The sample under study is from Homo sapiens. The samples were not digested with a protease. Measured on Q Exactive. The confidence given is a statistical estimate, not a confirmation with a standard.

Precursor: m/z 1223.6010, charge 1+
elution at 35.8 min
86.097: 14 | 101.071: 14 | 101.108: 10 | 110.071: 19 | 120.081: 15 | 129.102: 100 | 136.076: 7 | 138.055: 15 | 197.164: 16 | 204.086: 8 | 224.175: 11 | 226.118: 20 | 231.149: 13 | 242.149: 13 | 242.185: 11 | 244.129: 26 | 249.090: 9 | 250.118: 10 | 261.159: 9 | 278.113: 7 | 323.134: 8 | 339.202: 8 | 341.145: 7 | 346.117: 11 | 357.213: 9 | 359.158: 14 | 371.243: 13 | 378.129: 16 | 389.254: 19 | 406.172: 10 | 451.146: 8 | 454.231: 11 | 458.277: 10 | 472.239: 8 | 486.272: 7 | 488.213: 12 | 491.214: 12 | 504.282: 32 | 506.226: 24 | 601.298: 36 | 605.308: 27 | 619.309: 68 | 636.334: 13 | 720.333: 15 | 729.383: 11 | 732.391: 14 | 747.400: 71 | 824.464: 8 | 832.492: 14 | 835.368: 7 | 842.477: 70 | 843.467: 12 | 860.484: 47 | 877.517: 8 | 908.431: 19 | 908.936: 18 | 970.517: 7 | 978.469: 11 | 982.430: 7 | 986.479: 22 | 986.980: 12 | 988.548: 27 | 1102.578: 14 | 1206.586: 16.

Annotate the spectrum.
- 605.31: y5
- 720.33: y6 +D
- 835.37: y7 +D
- 982.43: y8 +F
- 242.19: b2 +KL
- 389.25: b3 +F
- 504.28: b4 +D
- 619.31: b5 +D
- 747.40: b6 +K
- 860.48: b7 +L
- 988.55: b8 +Q
- 1102.58: b9 +N
- 346.12: y3-H2O
- 601.30: b5-H2O
- 729.38: b6-H2O
- 842.48: b7-H2O
- 843.47: b7-NH3
- 101.11: a1
- 832.49: a7
- 1206.59: precursor-NH3
- 242.15: internal LQ
- 244.13: internal DK
- 261.16: internal LF
- 357.21: internal DKL
- 359.16: internal DDK
- 378.13: internal FDD
- 472.24: internal DDKL
- 491.21: internal LFDD
- 506.23: internal FDDK
- 86.10: L/I immonium
- 101.07: Q immonium
- 120.08: F immonium

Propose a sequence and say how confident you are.
KLFDDKLQNC
Conf.: probable, 90%

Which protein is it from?
Oxysterol-binding protein-related protein 9 (OSBPL9, Q96SU4), residues 138 to 147.

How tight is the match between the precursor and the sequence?
Calculated m/z: 1223.6089; error: -6.4 ppm.

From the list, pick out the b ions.
b2, b3, b4, b5, b6, b7, b8 and b9.

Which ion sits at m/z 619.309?
Identity of m/z 619.309: b5 - the first 5 residues (KLFDD), charge 1+.